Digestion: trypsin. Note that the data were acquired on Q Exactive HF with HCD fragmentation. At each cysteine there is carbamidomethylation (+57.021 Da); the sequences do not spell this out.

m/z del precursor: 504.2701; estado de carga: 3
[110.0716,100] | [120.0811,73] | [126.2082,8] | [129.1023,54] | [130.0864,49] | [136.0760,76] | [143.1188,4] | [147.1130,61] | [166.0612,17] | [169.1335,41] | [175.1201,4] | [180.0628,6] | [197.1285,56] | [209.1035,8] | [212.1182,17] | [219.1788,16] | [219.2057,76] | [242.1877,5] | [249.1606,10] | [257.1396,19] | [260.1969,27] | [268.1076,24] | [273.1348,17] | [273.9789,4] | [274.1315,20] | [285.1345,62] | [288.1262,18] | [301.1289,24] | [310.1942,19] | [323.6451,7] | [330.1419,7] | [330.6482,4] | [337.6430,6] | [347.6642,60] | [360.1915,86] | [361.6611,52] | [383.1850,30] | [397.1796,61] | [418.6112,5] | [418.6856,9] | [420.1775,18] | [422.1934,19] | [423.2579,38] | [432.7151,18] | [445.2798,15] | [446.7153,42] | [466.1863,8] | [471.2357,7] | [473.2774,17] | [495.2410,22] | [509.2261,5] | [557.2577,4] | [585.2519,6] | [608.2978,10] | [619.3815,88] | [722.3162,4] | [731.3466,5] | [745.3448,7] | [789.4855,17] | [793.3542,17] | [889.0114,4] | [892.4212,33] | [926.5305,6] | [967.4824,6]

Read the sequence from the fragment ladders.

The precursor at m/z 504.2701, charge 3+, has a neutral mass of 1509.788 Da.

y-ion series, C-terminus onward, starting at 19.018 (water plus a proton):
y1 147.1130: +128.0952 = K
y2 260.1969: +113.0839 = L/I
y3 423.2579: +163.0610 = Y
y5 619.3815: +196.1236 = a gap consistent with P + V
y7 789.4855: +170.1040 = a gap consistent with A + V, or G + L/I
End of the y ladder to MH+: 721.31 = a gap of unknown composition

b ladder, starting at 1.007 for a proton, read from the N-terminus:
b2 285.1345: +284.1272 = a gap consistent with F + H
b3 422.1934: +137.0589 = H
b4 585.2519: +163.0585 = Y
b5 722.3162: +137.0643 = H
b6 793.3542: +71.0380 = A
b7 892.4212: +99.0670 = V

What the steps support is [284.1272 Da]HYHAV[196.1236 Da]YLK; they leave the rest open. Any L could be I.

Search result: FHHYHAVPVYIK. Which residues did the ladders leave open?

284.1272 = FH (calculated 284.127)
196.1236 = PV (calculated 196.121)
Total: 1509.788 Da calculated, 1509.788 Da from the precursor.

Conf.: near certain
Identified fragments: imm H (110.0716); imm F (120.0811); y1-H2O (129.1023); y1-NH3 (130.0864); imm Y (136.0760); y1 (147.1130); internal VP-CO (169.1335); internal VP (197.1285); internal HA (209.1035); y2-H2O (242.1877); a2 (257.1396); y2 (260.1969); internal HY-CO (273.1348); b2 (285.1345); internal HY (301.1289); y5++ (310.1942); internal PVY (360.1915); b5++ (361.6611); b6++ (397.1796); b3 (422.1934); y3 (423.2579); b7++ (446.7153); internal YHAV (471.2357); internal PVYI (473.2774); b8++ (495.2410); internal HYHA (509.2261); a4 (557.2577); b4 (585.2519); y5 (619.3815); b5 (722.3162); y7 (789.4855); b6 (793.3542); b7 (892.4212)